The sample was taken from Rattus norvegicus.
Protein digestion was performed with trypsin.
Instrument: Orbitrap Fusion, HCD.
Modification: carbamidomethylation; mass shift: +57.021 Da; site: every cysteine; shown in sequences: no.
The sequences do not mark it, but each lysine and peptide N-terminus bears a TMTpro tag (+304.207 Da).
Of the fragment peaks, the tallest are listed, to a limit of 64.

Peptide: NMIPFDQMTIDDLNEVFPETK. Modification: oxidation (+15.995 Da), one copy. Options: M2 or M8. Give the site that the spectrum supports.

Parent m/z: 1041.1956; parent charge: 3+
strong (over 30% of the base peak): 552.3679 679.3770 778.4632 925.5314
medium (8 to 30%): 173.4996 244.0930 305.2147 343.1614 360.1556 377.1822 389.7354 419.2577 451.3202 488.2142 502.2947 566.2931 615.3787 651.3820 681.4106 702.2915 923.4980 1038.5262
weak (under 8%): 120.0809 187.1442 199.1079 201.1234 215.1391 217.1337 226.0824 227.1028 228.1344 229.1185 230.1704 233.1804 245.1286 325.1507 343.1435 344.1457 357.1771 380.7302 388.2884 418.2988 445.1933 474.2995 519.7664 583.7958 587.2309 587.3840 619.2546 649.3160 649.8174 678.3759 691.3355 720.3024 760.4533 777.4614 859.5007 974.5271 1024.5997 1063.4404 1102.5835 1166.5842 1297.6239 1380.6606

The modified residue is M2: NM[+15.9949]IPFDQMTIDDLNEVFPETK. With the modification on M2 there is a fit to b2 at 566.2931, b3 at 679.3770 and b6 at 1038.5262; with it on M8 there is not.

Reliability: 0.99
Interpreted peaks:
b3: 679.3770
y4: 778.4632
y5: 925.5314
y2: 552.3679
b2: 566.2931
y1: 451.3202
b3-CH4SO: 615.3787
int PFDQ: 488.2142
a3: 651.3820
int DQ: 244.0930
int PFD: 360.1556
b2-CH4SO: 502.2947
y4^2+: 389.7354
b1: 419.2577
b6: 1038.5262
y3: 681.4106
b5: 923.4980
intact tag: 305.2147
int DLN: 343.1614
b7: 1166.5842
y6: 1024.5997
int IDD: 344.1457
int PE: 227.1028
int PE-CO: 199.1079
int PF-CO: 217.1337
b8: 1297.6239
int PF: 245.1286
int TI-CO: 187.1442
y4-H2O^2+: 380.7302
int TIDD: 445.1933
int LN: 228.1344
b6-CH4SO: 974.5271
int ID: 229.1185
y4-H2O: 760.4533
int ID-CO: 201.1234
int PFDQM: 619.2546
b9-H2O: 1380.6606
Imm-F: 120.0809
b7-CH4SO: 1102.5835
int LNE: 357.1771
int TI: 215.1391
b5-CH4SO: 859.5007
int PFDQMT: 720.3024